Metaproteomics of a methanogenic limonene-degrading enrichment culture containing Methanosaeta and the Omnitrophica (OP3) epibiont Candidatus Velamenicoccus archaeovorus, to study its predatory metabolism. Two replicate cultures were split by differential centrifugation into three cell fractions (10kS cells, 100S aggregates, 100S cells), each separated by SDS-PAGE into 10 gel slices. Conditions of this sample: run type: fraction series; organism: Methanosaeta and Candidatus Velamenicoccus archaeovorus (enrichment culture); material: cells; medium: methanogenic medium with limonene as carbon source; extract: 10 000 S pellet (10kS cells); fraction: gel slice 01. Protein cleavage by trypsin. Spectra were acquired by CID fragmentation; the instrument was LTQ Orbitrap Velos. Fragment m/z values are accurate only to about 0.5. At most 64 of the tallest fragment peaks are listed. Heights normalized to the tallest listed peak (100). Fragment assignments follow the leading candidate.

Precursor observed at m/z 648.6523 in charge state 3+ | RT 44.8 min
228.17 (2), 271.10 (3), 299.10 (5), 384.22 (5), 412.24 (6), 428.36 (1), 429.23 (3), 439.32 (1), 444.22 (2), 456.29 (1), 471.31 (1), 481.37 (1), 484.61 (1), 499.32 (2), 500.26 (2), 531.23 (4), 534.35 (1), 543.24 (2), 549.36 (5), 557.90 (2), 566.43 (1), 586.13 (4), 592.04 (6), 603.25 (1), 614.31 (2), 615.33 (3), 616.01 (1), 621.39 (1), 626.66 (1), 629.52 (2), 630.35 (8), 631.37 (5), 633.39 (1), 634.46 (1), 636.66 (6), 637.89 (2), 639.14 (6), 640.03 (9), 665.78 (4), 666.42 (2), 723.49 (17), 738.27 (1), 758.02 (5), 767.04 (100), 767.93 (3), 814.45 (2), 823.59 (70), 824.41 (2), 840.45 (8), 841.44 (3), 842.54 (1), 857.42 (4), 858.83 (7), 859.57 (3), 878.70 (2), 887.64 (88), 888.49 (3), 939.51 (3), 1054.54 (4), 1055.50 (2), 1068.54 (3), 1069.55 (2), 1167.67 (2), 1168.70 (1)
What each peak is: y7 857.42, y7++ 429.23, y9++ 557.90, y10++ 615.33, y11++ 665.78, y12++ 723.49, y13++ 767.04, y14++ 823.59, y15++ 858.83, y16++ 887.64, b4 299.10, b5 412.24, y5-NH3 630.35, y7-NH3 840.45, y14-H2O++ 814.45, b13-H2O++ 640.03, a5 384.22, y7-NH3 isotope 841.44
Proposed peptide: GIGAISDTDEQPIFTHSR
Match probability: 99%
Other candidates: -
Mods: none
Chemical formula: C83H130N24O30
Monoisotopic mass: 1942.9385 Da
Mass error: -1.7 ppm
Bonds covered: 9 of 17